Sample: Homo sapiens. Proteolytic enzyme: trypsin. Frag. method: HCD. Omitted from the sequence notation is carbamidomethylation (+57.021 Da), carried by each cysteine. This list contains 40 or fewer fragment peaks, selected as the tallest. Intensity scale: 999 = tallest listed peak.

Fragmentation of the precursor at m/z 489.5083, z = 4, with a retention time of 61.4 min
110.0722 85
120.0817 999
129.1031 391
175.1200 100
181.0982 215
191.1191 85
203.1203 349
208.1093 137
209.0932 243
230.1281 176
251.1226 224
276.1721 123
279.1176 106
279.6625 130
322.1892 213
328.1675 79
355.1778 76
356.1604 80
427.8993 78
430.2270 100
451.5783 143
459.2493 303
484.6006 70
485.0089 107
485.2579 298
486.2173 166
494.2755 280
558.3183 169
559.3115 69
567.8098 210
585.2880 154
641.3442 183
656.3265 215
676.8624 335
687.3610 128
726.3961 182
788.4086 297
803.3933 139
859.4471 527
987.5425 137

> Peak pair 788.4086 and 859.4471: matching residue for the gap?
The difference is 71.0385, which corresponds to alanine (A), residue mass 71.0371.

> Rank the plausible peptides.
QPFMVAFFKATEVHFR (0.99)

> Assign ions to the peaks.
immonium H 110.0722 | immonium F 120.0817 | y_1 175.1200 | b_2-18 208.1093 | b_2-17 209.0932 | y_3^2 230.1281 | FM-28 internal 251.1226 | FK internal 276.1721 | FM internal 279.1176 | y_4^2 279.6625 | y_2 322.1892 | b_3-18 355.1778 | b_3-17 356.1604 | y_10^3 427.8993 | y_7^2 430.2270 | y_11^3 451.5783 | y_3 459.2493 | y_12^3 484.6006 | precursor-18^4 485.0089 | b_4-18 486.2173 | y_8^2 494.2755 | y_4 558.3183 | y_9^2 567.8098 | b_5-18 585.2880 | y_10^2 641.3442 | b_6-18 656.3265 | y_11^2 676.8624 | y_5 687.3610 | y_12^2 726.3961 | y_6 788.4086 | b_7-18 803.3933 | y_7 859.4471 | y_8 987.5425